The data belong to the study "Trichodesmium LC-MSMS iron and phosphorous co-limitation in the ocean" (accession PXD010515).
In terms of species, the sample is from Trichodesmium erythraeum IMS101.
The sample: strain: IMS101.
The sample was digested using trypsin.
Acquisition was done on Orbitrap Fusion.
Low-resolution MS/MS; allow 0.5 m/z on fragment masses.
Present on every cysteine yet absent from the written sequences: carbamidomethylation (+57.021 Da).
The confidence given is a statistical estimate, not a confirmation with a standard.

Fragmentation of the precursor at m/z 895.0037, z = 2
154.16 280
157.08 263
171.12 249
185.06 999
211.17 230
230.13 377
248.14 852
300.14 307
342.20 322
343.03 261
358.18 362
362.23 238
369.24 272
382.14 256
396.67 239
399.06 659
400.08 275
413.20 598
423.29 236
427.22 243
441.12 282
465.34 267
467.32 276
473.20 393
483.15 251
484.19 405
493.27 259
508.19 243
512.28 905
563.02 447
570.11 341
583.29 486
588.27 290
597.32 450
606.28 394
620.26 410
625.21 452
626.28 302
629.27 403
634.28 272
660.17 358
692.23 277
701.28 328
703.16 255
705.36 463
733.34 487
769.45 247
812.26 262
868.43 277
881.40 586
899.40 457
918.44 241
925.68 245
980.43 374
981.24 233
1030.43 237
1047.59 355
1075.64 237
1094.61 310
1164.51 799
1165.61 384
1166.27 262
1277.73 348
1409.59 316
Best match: ALVDILALVEEDFITK - confident
Mods: none; Formula: C83H137N17O26; Calculated mass: 1787.9921 Da; Precursor error: +0.4 ppm; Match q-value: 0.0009; Protein match: PfkB (Tery_3284, Q10ZC8); Taxon: Trichodesmium erythraeum; Precursor neutral mass: 1787.993 Da; Specificity: one end was not made by the enzyme; Order not fixed by the main ion series: A1-L2, V3-D4, A7-L8, E10-D12, F13-I14, T15-K16
Fragment assignments:
248.14,y2
508.19,y4
881.40,y7
980.43,y8
1164.51,y10
583.29,y10²⁺
1277.73,y11
185.06,b2
399.06,b4
512.28,b5
625.21,b6
382.14,b4-NH3
157.08,a2
597.32,a6
981.24,y8 M+1
1165.61,y10 M+1